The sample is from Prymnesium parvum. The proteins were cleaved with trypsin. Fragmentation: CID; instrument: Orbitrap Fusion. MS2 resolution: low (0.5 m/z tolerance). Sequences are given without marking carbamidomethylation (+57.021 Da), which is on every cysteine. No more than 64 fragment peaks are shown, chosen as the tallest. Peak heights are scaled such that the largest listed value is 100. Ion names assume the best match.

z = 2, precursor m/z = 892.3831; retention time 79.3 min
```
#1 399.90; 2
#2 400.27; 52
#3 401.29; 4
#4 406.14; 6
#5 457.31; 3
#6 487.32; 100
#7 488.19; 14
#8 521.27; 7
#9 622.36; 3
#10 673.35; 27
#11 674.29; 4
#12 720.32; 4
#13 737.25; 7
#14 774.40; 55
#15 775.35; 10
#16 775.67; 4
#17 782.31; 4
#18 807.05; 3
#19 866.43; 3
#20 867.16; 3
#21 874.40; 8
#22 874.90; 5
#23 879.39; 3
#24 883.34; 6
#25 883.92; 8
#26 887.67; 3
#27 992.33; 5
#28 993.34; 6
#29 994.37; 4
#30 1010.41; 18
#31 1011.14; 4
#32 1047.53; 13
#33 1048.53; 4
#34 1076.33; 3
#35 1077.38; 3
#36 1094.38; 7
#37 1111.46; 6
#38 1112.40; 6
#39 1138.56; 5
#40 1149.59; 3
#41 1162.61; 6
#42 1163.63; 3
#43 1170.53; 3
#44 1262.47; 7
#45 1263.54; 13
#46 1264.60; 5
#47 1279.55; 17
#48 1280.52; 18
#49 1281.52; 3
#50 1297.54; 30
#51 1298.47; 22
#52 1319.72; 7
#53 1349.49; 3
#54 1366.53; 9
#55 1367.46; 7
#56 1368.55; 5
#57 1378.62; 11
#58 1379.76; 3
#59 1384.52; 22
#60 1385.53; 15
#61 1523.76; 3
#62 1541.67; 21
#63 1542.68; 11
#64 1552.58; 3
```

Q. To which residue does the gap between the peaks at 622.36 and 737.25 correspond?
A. gap=114.89; residue=aspartate (D); residue mass=115.03

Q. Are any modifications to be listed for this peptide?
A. Negative.

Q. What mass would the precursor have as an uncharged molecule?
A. 1782.752 Da, calculated as (m/z − 1.00728) × 2.

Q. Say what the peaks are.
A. {"400.27": "y4", "487.32": "y5", "673.35": "y6", "774.40": "y7", "1047.53": "y9", "1162.61": "y10", "1263.54": "y11", "1378.62": "y12", "1541.67": "y13", "406.14": "b3", "521.27": "b4", "622.36": "b5", "737.25": "b6", "1010.41": "b8", "1111.46": "b9", "1297.54": "b10", "1384.52": "b11", "1552.58": "b13", "1523.76": "y13-H2O", "720.32": "b6-NH3", "879.39": "b7-H2O", "992.33": "b8-H2O", "993.34": "b8-NH3", "1094.38": "b9-NH3", "1279.55": "b10-H2O", "1280.52": "b10-NH3", "1366.53": "b11-H2O", "401.29": "y4 M+1", "488.19": "y5 M+1", "674.29": "y6 M+1", "775.35": "y7 M+1", "994.37": "b8-NH3 M+1", "1048.53": "y9 M+1", "1112.40": "b9 M+1", "1163.63": "y10 M+1", "1264.60": "y11 M+1", "1281.52": "b10-NH3 M+1", "1298.47": "b10 M+1", "1379.76": "y12 M+1", "1385.53": "b11 M+1", "1542.68": "y13 M+1"}

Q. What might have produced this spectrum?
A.
#1 NQYDTDCITWSPAGR, 0.99